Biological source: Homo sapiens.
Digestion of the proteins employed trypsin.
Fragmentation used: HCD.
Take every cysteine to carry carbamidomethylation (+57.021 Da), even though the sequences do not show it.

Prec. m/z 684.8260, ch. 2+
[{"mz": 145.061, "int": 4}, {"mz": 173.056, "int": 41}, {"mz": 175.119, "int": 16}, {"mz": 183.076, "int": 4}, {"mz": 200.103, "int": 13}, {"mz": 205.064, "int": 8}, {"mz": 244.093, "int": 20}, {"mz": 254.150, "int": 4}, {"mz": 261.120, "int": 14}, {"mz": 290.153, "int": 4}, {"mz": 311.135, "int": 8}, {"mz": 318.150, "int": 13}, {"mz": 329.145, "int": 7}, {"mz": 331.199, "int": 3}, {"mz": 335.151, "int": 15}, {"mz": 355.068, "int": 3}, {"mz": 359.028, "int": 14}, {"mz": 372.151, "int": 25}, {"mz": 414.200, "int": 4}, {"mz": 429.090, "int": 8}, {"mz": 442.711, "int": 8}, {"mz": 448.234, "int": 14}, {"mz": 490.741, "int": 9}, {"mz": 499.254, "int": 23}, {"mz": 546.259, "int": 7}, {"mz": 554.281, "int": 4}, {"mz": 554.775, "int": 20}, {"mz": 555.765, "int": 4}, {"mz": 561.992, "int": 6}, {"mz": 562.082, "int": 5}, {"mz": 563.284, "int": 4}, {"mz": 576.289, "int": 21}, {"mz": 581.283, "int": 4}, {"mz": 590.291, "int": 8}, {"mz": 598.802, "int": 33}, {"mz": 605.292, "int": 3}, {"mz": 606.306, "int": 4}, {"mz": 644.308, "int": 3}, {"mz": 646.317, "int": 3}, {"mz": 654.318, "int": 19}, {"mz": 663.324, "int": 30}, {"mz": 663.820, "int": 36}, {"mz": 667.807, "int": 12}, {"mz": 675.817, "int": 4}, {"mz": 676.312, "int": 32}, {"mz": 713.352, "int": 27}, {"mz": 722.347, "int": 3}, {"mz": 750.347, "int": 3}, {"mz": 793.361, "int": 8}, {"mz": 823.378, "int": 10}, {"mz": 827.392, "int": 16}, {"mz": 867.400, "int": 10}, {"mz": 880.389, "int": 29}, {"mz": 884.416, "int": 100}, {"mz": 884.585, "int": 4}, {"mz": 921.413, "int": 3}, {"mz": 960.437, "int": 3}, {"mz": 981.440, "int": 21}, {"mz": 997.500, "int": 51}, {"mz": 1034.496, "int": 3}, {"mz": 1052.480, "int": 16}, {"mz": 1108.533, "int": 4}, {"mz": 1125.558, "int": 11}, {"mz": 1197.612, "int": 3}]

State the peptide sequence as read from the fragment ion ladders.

The precursor sits at m/z 684.8260 with charge 2+, so the neutral mass is 1367.637 Da.

y series, C-terminal end first, starting from the mass of water plus a proton (19.018):
y1 175.119: +156.101 = R
y2 335.151: +160.032 = C(+57.02)
y3 448.234: +113.083 = L/I
y4 576.289: +128.055 = Q
y5 713.352: +137.063 = H
y6 827.392: +114.040 = N
y7 884.416: +57.024 = G
y8 997.500: +113.084 = L/I
y9 1125.558: +128.058 = Q
Subtract the last y ion from the whole peptide (MH+): 243.09 = a gap that may be D + Q, or E + N, or G + W (this step gives no order)

Stepping through the b ions from the N-terminus, beginning from a proton (1.007):
b(n) 173.056: +172.049 = a gap that may be D + G (this step gives no order)
b(n) 244.093: +71.037 = A
b(n) 372.151: +128.058 = Q
b(n) 793.361: +421.210 = a gap that this step does not resolve
b(n) 921.413: +128.052 = Q
b(n) 1034.496: +113.083 = L/I
What is left from the last b ion to MH+ less water: 316.14 = a gap that may be C(+57.02) + R (this step gives no order)

These steps get as far as <gap 172.049>AQLGNHQLCR, leaving the gaps open. I and L are not distinguished.

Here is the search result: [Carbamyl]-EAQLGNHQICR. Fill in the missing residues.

Gap 172.049 -> [Carbamyl]-E (172.048)
The peptide's calculated mass is 1367.636 Da.

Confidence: 0.99
Matched peaks: 175.119: y1 +R | 335.151: y2 +C | 448.234: y3 +I | 576.289: y4 +Q | 713.352: y5 +H | 827.392: y6 +N | 414.200: y6^2 | 884.416: y7 +G | 442.711: y7^2 | 997.500: y8 +L | 499.254: y8^2 | 1125.558: y9 +Q | 563.284: y9^2 | 598.802: y10^2 +A | 173.056: b1 +[Carbamyl]-E | 244.093: b2 +A | 372.151: b3 +Q | 793.361: b7 | 921.413: b8 +Q | 1034.496: b9 +I | 490.741: y8-NH3^2 | 1108.533: y9-NH3 | 554.775: y9-NH3^2 | 590.291: y10-NH3^2 | 145.061: a1 | 675.817: prec-H2O^2 | 676.312: prec-NH3^2 | 200.103: internal AQ